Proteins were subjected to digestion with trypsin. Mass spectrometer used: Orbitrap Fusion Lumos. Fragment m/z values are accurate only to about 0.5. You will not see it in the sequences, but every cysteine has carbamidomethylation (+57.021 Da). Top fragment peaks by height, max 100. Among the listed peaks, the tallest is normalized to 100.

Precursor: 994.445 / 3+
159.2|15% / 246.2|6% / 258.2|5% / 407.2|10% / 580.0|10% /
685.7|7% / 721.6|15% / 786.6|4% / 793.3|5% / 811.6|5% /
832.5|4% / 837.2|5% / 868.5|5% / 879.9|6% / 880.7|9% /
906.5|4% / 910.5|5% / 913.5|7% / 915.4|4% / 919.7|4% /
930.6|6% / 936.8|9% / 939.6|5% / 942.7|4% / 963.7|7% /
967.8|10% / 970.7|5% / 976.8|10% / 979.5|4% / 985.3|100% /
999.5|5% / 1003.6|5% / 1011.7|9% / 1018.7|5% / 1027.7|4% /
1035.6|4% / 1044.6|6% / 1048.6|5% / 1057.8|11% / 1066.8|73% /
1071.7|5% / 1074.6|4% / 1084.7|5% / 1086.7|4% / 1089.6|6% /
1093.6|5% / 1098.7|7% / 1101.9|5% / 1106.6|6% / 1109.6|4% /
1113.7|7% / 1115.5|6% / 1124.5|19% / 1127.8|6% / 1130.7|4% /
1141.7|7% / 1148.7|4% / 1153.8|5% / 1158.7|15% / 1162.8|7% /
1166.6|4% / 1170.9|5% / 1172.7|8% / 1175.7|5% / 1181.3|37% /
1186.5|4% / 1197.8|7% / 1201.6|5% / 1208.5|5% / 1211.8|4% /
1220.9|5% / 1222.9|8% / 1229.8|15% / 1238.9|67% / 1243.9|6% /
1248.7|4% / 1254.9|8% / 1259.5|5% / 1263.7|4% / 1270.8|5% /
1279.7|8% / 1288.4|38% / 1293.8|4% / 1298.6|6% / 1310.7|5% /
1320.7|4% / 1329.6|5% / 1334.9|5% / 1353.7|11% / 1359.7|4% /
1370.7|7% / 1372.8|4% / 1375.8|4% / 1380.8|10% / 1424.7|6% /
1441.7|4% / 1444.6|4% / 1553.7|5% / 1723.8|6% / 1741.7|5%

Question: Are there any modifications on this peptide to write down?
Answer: No, there is none to report.

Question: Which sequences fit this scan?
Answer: GYWVDNDYPLSTEAPDFTSREYEAR (very strong, 99%)

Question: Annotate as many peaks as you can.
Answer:
159.2  imm. W
246.2  y2+
407.2  b3+
580.0  y9++
721.6  y12++
832.5  b7-H2O+
910.5  y7+
936.8  y16++
985.3  y17++
1011.7  y8+
1057.8  y18-H2O++
1066.8  y18++
1093.6  b9-NH3+
1124.5  y19++
1158.7  y9+
1181.3  y20++
1229.8  y21-H2O++
1238.9  y21++
1288.4  y22++
1310.7  b11+
1353.7  y11-NH3+
1370.7  y11+
1441.7  y12+

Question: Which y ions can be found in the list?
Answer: y2, y7, y8, y9, y11, y12, y16, y17, y18, y19, y20, y21 and y22.